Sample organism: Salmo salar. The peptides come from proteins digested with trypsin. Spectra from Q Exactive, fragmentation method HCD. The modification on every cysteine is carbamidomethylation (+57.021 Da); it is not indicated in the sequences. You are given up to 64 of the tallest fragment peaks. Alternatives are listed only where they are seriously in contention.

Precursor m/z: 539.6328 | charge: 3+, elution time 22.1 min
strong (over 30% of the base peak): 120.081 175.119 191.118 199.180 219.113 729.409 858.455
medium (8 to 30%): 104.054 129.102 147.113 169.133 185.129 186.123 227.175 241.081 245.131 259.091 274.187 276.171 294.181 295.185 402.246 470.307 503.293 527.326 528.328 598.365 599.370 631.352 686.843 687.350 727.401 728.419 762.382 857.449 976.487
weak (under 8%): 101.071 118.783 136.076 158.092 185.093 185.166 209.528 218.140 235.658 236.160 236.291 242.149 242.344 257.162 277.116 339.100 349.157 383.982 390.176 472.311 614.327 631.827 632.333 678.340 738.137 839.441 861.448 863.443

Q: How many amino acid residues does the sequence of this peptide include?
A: 15 residues long.

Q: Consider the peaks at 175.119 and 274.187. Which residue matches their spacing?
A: Delta = 99.068; match: valine (V) (residue mass 99.068).

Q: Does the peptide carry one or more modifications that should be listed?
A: Nope.

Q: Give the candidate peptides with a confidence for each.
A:
1. ILQTGKDVMQTGAVR, 99%

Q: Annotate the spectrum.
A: 175.119 [y1]; 274.187 [y2]; 402.246 [y4]; 503.293 [y5]; 631.352 [y6]; 976.487 [y9]; 631.827 [y12^2]; 227.175 [b2]; 158.092 [y1-NH3]; 257.162 [y2-NH3]; 614.327 [y6-NH3]; 687.350 [y13-NH3^2]; 199.180 [a2]; 101.071 [immonium Q]; 104.054 [immonium M]; 632.333 [y12^2 M+1]

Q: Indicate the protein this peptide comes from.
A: Complement C4 (LOC106612870, A0A1S3T028), residues 1622 to 1636 (other genes whose proteins hold it: 1).

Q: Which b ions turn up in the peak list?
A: b2.

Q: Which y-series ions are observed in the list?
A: y1, y2, y4, y5, y6, y9 and y12.